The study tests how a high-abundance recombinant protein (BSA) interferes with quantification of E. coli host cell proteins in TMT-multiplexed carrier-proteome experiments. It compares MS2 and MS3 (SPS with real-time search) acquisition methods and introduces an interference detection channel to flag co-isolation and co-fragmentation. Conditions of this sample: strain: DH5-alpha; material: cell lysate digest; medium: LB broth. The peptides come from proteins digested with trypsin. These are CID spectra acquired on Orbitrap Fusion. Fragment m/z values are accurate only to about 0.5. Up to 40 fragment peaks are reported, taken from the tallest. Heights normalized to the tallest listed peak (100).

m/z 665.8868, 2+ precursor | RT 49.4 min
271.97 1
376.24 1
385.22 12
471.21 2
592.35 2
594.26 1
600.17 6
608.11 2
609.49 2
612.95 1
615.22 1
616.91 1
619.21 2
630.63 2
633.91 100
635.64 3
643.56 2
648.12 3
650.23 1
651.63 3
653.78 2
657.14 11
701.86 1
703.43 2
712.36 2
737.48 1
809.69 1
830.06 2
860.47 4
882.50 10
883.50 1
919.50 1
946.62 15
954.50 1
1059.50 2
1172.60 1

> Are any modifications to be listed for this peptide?
Yes. To be listed: a TMT 6/10/11-plex tag on the N-terminus and oxidation on M1.

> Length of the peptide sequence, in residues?
A total of 9 residues.

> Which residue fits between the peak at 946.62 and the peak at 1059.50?
gap=112.88; residue=leucine or isoleucine (L/I); residue mass=113.08

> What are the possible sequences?
(+229.16)-M(+15.99)LEVLDIPR
Estimated confidence: 0.98
Other possibilities: none

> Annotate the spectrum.
| m/z | ion |
|---|---|
| 385.22 | y3 |
| 657.14 | precursor-18^2 |
| 946.62 | b6 |
| 1059.50 | b7 |